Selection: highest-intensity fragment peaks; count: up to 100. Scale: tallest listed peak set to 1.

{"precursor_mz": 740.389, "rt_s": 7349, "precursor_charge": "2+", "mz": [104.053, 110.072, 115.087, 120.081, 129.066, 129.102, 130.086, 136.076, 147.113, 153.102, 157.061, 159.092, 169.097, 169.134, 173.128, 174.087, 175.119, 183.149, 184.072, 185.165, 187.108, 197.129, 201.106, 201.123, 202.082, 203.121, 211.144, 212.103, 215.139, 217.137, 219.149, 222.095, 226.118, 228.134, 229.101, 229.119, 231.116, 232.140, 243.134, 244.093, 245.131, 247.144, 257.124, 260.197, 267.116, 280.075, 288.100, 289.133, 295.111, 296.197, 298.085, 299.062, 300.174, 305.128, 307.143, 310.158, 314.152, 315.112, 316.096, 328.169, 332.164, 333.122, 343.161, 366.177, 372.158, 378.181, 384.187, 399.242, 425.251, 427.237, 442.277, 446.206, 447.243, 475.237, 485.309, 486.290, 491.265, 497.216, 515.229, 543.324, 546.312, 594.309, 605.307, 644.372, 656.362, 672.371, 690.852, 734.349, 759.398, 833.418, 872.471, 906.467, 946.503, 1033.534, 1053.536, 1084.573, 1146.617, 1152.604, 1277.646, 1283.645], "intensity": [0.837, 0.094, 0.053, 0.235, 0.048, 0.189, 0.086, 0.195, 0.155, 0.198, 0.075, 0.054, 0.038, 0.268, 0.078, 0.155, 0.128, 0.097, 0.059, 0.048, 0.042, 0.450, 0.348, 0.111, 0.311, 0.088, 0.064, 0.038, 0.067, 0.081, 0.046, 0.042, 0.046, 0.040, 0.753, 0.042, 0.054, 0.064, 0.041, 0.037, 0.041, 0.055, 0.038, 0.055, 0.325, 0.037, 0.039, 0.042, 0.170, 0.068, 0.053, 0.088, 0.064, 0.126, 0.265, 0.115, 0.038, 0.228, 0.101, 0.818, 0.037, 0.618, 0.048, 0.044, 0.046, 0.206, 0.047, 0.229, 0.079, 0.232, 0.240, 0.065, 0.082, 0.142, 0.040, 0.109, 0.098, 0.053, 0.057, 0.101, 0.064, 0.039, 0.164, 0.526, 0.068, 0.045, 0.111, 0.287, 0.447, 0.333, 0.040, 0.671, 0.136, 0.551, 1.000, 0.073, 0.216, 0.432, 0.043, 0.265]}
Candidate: VPMVFFDTTPIGR
Confidence: confident, 99%
Other candidates: -
Mods: none; Cleavages seen: 11 of 12; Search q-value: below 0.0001; Protein match: Canalicular multispecific organic anion transporter 1 (abcc2, A0A8P4K7F6); Taxon: Dicentrarchus labrax; Measured neutral mass: 1478.763 Da
Annotated peaks: 104.053 (imm M), 120.081 (imm F), 169.134 (a2), 175.119 (y1), 183.149 (int(PI-CO)), 197.129 (b2), 201.106 (int(PM-CO)), 203.121 (int(MV-CO)), 211.144 (int(PI)), 219.149 (int(VF-CO)), 229.101 (int(PM)), 231.116 (int(MV)), 232.140 (y2), 247.144 (int(VF)), 300.174 (a3), 310.158 (b3-H2O), 328.169 (b3), 399.242 (a4), 425.251 (y4-NH3), 427.237 (b4), 442.277 (y4), 475.237 (int(PMVF)), 543.324 (y5), 644.372 (y6), 690.852 (y12++), 759.398 (y7), 906.467 (y8), 1053.536 (y9), 1152.604 (y10), 1283.645 (y11)
Likely also present: NSMISLVENLAC(+57.02)K (2+), giving 147.113 (y1), 202.082 (b2), 307.143 (y2), 333.122 (b3), 378.181 (y3), 446.206 (b4), 491.265 (y4), 605.307 (y5), 734.349 (y6), 833.418 (y7), 946.503 (y8), 1033.534 (y9), 1146.617 (y10)

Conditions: The sample comes from Dicentrarchus labrax. Recorded for this sample: material: liver; time: 85 days of feeding. The sample was digested using trypsin. The peptides were measured on Q Exactive.